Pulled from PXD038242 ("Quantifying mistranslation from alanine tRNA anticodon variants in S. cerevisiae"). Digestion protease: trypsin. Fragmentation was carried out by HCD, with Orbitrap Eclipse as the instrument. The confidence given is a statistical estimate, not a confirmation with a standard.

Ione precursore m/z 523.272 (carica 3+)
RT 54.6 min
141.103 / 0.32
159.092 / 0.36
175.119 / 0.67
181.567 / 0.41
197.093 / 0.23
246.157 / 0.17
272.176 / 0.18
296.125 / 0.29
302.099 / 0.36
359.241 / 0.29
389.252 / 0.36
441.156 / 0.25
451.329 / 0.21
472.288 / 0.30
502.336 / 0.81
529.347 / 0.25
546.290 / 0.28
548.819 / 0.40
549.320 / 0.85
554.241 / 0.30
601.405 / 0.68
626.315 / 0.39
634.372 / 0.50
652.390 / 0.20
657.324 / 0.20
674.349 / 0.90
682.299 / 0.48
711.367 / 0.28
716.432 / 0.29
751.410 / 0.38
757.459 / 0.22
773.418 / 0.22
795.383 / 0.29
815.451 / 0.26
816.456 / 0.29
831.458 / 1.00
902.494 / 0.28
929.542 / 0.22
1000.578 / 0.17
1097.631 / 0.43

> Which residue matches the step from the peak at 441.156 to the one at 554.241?
The observed gap, 113.085, agrees with the residue mass of leucine or isoleucine (L/I), 113.084.

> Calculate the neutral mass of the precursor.
1566.794 Da, which is the difference m/z − 1.00728 multiplied by 3.

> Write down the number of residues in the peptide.
12 residues.

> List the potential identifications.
{"(ac)-M(ox)HNIQLVQEIER": "99%"}

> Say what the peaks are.
175.119 = y1, 441.156 = b3, 546.290 = y4, 554.241 = b4, 657.324 = y5-NH3, 674.349 = y5, 682.299 = b5, 773.418 = y6, 795.383 = b6